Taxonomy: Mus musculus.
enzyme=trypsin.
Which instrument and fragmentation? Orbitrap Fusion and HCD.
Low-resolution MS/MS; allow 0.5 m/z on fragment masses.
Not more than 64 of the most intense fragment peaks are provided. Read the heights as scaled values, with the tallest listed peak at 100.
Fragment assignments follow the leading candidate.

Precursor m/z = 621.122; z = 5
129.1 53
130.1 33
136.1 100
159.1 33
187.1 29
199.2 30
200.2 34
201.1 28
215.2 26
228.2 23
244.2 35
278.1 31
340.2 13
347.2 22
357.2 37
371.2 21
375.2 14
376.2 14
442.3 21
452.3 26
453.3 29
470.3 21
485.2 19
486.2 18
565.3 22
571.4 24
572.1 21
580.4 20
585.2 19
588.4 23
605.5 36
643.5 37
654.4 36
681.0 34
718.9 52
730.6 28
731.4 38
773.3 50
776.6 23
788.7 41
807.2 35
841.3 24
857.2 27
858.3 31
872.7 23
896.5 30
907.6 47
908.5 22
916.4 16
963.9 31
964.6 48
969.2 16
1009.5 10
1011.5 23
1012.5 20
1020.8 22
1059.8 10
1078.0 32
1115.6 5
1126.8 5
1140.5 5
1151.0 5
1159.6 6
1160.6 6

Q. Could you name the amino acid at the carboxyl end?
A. K, that is, lysine.

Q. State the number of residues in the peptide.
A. 27 residues.

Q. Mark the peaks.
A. {"347.2": "y3", "896.5": "y8", "1011.5": "y9", "731.4": "y13^2", "788.7": "y14^2", "857.2": "y15^2", "907.6": "y16^2", "605.5": "y16^3", "963.9": "y17^2", "1020.8": "y18^2", "681.0": "y18^3", "1078.0": "y19^2", "718.9": "y19^3", "1159.6": "y20^2", "773.3": "y20^3", "807.2": "y21^3", "244.2": "b2", "357.2": "b3", "470.3": "b4", "129.1": "y1-H2O", "580.4": "y5-NH3", "1151.0": "y20-NH3^2", "340.2": "b3-NH3", "452.3": "b4-H2O", "453.3": "b4-NH3", "565.3": "b5-H2O", "442.3": "a4", "136.1": "imm. Y"}

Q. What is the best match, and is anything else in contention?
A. QDIILTTYNILTHDYGTKDDSPLHSIK (99%)

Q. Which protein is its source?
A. Helicase-like transcription factor (Hltf, Q6PCN7), residues 518 to 544.

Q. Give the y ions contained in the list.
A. y3, y8, y9, y13, y14, y15, y16, y17, y18, y19, y20 and y21.

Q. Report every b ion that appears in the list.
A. b2, b3 and b4.